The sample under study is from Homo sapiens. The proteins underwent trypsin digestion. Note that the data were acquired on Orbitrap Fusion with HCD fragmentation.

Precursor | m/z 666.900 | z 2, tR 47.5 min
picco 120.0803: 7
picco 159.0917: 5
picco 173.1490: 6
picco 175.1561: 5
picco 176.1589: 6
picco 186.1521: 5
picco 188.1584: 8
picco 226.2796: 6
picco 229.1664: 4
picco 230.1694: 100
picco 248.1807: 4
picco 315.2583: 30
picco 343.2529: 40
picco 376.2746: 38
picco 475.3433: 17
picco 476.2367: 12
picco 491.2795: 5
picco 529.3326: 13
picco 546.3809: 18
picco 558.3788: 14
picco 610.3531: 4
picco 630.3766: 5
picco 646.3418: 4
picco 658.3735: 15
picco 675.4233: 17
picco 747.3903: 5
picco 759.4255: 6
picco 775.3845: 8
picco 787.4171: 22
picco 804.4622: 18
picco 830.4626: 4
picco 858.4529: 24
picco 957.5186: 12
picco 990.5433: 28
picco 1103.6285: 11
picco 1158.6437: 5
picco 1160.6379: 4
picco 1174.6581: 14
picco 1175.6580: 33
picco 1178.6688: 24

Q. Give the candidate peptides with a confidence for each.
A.
1. [+229.1629]-LWEEAVK[+229.1629], probability 99%

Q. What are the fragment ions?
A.
mz,ion
230.1694,cleaved tag
343.2529,b1
376.2746,y1
315.2583,a1
990.5433,y6
858.4529,b5
787.4171,b4
804.4622,y5
546.3809,y3
675.4233,y4
475.3433,y2
658.3735,b3
529.3326,b2
957.5186,b6
759.4255,a4
630.3766,a3
159.0917,Imm-W
830.4626,a5

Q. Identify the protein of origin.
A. Vascular endothelial zinc finger 1 (VEZF1, Q14119), residues 369 to 375.

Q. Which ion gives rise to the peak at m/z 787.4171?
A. m/z: 787.4171 | Ion: b4 | Description: the first 4 residues (LWEE), charge 1+